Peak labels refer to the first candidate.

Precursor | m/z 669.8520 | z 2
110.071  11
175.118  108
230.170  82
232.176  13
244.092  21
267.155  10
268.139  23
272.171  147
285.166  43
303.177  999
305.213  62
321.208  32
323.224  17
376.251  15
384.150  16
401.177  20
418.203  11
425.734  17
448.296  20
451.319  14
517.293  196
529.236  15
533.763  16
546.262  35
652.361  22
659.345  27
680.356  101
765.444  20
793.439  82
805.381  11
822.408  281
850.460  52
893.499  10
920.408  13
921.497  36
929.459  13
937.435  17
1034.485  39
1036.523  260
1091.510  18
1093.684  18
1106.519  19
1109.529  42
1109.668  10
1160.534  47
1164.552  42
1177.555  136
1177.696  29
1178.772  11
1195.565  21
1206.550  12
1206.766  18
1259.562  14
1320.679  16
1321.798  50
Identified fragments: 175.12 -> y(1) +R; 303.18 -> y(2) +Q; 418.20 -> y(3) +D; 546.26 -> y(5) +GA; 659.35 -> y(6) +L; 822.41 -> y(7) +Y; 937.44 -> y(8) +D; 517.29 -> b(2) +[+304.2071]-PD; 680.36 -> b(3) +Y; 793.44 -> b(4) +L; 850.46 -> b(5) +G; 921.50 -> b(6) +A; 1036.52 -> b(7) +D; 285.17 -> y(2)-18; 401.18 -> y(3)-17; 529.24 -> y(5)-17; 805.38 -> y(7)-17; 920.41 -> y(8)-17; 652.36 -> a(3); 765.44 -> a(4); 893.50 -> a(6); 244.09 -> int(DQ); 305.21 -> tag ion
Peptide candidates:
  [+304.2071]-PDYLGADQR: 99%
Modified residues: a TMTpro tag on the N-terminus | Calculated mass: 1337.6900 Da | Matched intensity: 71% | Bonds covered: 8 of 8 | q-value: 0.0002 | Source protein: 26S proteasome regulatory subunit 7 (Psmc2, P46471) | Protein's organism: Mus musculus | Observed mass: 1337.689 Da | Order not fixed by the main ion series: none

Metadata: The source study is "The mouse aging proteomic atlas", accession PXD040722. Species: Mus musculus. Sample details: strain: C57BL/6J; genotype: wild type; mixed in run: ages 6, 15, 24 and 30 months. enzyme=trypsin. The spectra were recorded on Orbitrap Fusion Lumos.